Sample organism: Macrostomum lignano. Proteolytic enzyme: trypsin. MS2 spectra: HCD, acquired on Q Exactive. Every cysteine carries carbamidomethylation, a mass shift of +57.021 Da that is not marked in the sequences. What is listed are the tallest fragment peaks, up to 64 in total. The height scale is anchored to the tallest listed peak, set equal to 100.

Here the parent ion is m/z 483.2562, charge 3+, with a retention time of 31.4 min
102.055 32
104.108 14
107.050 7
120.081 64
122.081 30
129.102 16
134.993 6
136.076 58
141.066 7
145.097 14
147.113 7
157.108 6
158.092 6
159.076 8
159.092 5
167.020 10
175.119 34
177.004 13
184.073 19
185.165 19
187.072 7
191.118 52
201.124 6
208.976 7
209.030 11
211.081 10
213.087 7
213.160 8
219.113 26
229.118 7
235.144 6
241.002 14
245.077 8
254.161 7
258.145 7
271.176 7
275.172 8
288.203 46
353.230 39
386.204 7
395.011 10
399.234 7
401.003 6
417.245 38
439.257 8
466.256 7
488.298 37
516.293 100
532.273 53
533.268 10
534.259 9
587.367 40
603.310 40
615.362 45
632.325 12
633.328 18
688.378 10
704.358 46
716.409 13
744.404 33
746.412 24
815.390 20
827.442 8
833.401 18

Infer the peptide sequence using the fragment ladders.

The precursor at m/z 483.2562 with charge 3+ has a neutral mass of 1446.747 Da.

y series (read from the C-terminus; start 19.018, water plus a proton):
y1 175.119: +156.101 = R
y2 288.203: +113.084 = L/I
y3 417.245: +129.042 = E
y4 532.273: +115.028 = D
y5 603.310: +71.037 = A
y6 704.358: +101.048 = T
y7 833.401: +129.043 = E
End of the y ladder to MH+: 614.35 = unidentified residues

b fragments, read from the N-terminus, starting with one proton (1.007):
b2 254.161: +253.154 = tentatively P + R, order unknown
b3 353.230: +99.069 = V
b4 516.293: +163.063 = Y
b5 615.362: +99.069 = V
b6 744.404: +129.042 = E

Combined: [253.154 Da]VYVETADELR. These steps give only the mass of each gap. Any L could be I.

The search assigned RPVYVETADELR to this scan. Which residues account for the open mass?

- RP: calculated 253.154, observed 253.154
Total: 1446.747 Da calculated, 1446.747 Da from the precursor.

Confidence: high, 99%
Marked peaks: y1 = 175.119, y2 = 288.203, y3 = 417.245, y4 = 532.273, y5 = 603.310, y6 = 704.358, y7 = 833.401, b2 = 254.161, b3 = 353.230, b4 = 516.293, b5 = 615.362, b6 = 744.404, y1-H2O = 157.108, y1-NH3 = 158.092, y2-NH3 = 271.176, y3-H2O = 399.234, y7-H2O = 815.390, b7-H2O = 827.442, a4 = 488.298, a5 = 587.367, a6 = 716.409, int. AD-CO = 159.076, int. AD = 187.072, int. VE-CO = 201.124, int. VE = 229.118, int. DE = 245.077, imm(E) = 102.055, imm(Y) = 136.076